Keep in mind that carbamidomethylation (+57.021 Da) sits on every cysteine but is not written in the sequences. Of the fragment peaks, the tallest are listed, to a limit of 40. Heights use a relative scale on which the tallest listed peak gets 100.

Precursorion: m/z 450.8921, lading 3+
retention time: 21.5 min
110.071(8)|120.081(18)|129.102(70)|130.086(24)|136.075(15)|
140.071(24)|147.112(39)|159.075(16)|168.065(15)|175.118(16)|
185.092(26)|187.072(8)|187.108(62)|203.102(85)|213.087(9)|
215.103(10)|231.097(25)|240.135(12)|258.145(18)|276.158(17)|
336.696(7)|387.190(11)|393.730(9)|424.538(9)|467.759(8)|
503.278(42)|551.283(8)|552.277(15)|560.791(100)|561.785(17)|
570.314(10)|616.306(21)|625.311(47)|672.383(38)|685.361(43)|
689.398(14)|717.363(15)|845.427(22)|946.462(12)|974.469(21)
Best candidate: TEDAQRVFQEK
ID confidence: high
Molecular formula: C57H91N17O21 | Mass error: -2.3 ppm | Matched intensity: 59% | Bonds covered: 7 of 10 | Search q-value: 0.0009 | From protein: Protein XRP2 (Rp2, Q9EPK2) | Protein positions: 271-281 | Order not shown by the fragments: Q5-V7, F8-Q9
Interpreted peaks: F immonium (120.08), y1-H2O (129.10), y1-NH3 (130.09), y1 (147.11), internal DA-CO (159.08), internal DA (187.07), a2 (203.10), b2-H2O (213.09), b2 (231.10), y2-H2O (258.15), y2 (276.16), y3-NH3 (387.19), y7++ (467.76), y8++ (503.28), y4 (551.28), y9-NH3++ (552.28), y9++ (560.79), y10-H2O++ (616.31), y10++ (625.31)

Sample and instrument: Organisms in this study: Homo sapiens and Mus musculus. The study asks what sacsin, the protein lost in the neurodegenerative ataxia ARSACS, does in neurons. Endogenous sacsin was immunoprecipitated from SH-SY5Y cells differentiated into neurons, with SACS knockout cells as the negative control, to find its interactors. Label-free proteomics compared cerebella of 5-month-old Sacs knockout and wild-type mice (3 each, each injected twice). Experimental condition: strain: C57BL/6; material: cerebellum; genotype: wild type; extract: whole tissue lysate (8 M urea); method: Orbitrap Exploris 480. Protease: trypsin. The data were collected using HCD fragmentation.